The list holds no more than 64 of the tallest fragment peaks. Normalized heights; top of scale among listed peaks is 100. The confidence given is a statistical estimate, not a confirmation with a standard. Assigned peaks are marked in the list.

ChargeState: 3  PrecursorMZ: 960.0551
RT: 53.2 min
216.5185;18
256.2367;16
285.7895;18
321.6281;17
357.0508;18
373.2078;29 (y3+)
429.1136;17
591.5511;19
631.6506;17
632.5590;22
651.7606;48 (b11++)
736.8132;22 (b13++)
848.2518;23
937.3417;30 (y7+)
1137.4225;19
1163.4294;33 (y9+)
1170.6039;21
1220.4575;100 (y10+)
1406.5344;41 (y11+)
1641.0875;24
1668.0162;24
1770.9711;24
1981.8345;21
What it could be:
1. HRVDAC[Carbamidomethyl]C[Carbamidomethyl]C[Carbamidomethyl]SVGVAWGPEC[Carbamidomethyl]DEC[Carbamidomethyl]PEK (prob. 0.90)
Theoretical neutral mass: 2877.1397 Da
Error: +1.3 ppm
Explained intensity: 49%
Bond coverage: 6 of 23
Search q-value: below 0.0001
Order not shown by the fragments: H1-G11, V12-A13, P16-E17, C18-C21, P22-K24

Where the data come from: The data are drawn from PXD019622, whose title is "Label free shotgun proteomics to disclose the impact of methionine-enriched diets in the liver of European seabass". Species: Dicentrarchus labrax. Recorded for this sample: material: liver; time: 85 days of feeding. Protein digestion was performed with trypsin. Which instrument? Q Exactive.